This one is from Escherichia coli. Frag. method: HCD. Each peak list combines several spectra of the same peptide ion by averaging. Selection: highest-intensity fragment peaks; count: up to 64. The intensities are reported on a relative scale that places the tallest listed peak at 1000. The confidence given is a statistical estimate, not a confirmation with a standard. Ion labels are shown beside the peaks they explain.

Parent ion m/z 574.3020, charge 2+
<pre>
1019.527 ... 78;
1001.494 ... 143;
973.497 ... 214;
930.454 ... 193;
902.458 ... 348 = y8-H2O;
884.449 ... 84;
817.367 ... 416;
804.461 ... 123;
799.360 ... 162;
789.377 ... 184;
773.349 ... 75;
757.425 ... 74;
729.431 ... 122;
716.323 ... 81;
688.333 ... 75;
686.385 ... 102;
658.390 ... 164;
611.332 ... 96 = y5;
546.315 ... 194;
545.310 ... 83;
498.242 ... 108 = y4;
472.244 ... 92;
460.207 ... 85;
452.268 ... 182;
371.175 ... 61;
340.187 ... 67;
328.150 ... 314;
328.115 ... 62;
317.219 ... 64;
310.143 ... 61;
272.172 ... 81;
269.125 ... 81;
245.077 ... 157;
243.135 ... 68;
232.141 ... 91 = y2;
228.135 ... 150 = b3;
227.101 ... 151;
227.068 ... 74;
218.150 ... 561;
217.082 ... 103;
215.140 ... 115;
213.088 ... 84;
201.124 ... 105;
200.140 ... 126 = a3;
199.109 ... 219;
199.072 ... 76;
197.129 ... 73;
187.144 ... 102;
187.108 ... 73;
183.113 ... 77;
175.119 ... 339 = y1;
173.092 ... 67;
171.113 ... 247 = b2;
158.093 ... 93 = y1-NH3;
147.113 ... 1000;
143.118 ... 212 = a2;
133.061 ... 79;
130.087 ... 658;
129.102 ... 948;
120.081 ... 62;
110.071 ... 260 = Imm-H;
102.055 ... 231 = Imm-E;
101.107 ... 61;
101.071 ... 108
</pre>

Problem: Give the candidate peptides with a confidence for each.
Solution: GIGATHLHEGR (95%)
Another precursor seems to contribute: EDVSRETIAK, 2+, precursor 574.30. Ions: y1 147.113, y2 218.150, b2 245.077, b6 716.323, y7 804.461, b7 817.367, b8 930.454, b9 1001.494